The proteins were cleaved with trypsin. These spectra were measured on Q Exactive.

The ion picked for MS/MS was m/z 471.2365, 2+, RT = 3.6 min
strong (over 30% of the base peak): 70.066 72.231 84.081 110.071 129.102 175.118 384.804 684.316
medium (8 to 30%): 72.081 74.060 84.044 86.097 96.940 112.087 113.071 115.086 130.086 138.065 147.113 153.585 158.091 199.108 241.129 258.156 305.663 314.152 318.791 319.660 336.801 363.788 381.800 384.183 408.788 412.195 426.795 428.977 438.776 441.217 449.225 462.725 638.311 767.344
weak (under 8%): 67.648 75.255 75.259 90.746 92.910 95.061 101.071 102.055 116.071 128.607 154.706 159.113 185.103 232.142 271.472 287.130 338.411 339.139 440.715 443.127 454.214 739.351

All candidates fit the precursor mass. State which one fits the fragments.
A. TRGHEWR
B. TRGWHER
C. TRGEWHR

Selected: B, TRGWHER. How many b and y ions does each candidate match? 6 for A, 9 for B and 6 for C.

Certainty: good, 95%
Peaks accounted for:
a1	74.060
imm E-H2O	84.044
imm E	102.055
imm H	110.071
imm R-NH3	112.087
y1-NH3	158.091
y1	175.118
b2-NH3	241.129
b2	258.156
y2-NH3	287.130
y4^2	314.152
b5^2	319.660
b6^2	384.183
y6-NH3^2	412.195
y3	441.217
precursor-NH3^2	462.725
b5	638.311
y5	684.316
b6	767.344